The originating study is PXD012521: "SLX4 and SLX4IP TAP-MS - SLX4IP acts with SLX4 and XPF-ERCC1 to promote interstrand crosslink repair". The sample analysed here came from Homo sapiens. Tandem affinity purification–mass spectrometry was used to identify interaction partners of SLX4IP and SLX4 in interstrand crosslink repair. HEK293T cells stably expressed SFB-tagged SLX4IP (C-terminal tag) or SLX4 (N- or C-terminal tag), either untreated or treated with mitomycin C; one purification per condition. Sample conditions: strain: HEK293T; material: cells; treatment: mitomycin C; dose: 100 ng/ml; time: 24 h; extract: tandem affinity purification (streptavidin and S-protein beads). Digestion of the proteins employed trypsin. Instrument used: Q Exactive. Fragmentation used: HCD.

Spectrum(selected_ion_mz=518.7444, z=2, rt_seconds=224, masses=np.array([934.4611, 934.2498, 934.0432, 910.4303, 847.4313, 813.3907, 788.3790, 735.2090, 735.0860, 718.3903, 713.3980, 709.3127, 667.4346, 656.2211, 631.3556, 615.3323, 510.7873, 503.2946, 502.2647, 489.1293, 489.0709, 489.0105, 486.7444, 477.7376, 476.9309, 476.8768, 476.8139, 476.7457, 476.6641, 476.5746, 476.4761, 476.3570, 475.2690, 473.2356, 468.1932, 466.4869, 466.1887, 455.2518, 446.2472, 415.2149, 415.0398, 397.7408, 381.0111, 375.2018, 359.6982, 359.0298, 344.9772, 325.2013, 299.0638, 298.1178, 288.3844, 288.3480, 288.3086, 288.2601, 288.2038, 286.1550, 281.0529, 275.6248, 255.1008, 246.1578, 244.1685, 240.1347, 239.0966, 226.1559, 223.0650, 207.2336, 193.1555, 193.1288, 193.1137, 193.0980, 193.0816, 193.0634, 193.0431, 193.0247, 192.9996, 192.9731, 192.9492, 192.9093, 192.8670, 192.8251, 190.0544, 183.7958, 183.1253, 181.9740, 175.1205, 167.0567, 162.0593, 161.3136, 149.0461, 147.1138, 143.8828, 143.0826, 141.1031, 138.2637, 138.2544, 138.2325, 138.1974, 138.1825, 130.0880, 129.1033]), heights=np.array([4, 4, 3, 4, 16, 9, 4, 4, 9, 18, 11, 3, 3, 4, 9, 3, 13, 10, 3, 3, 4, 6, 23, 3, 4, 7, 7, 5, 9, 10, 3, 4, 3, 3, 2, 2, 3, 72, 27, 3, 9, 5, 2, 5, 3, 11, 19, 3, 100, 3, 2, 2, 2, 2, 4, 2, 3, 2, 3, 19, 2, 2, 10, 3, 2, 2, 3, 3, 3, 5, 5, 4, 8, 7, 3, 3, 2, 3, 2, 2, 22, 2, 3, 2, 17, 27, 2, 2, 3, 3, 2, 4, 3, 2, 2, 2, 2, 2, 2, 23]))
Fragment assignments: 175.12 = y1+ +R; 246.16 = y2+ +A; 375.20 = y3+ +E; 503.29 = y4+ +K; 631.36 = y5+ +Q; 718.39 = y6+ +S; 359.70 = y6++; 847.43 = y7+ +E; 190.05 = b1+ +[Acetyl]-M[Oxidation]; 415.21 = y7-H2O++; 255.10 = b2-CH4SO+; 162.06 = a1+; 486.74 = precursor-CH4SO++
Call: [Acetyl]-M[Oxidation]ESQKEAR, secure, 99%
Molecular formula: C40H69N13O17S
Theoretical neutral mass: 1035.4655 Da
Intensity explained: 20%
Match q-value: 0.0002
From protein: tRNA-uridine aminocarboxypropyltransferase 2 (DTWD2, Q8NBA8)
Position in protein: 1-8
Neutral mass: 1035.474 Da
Residues the ladder does not order: none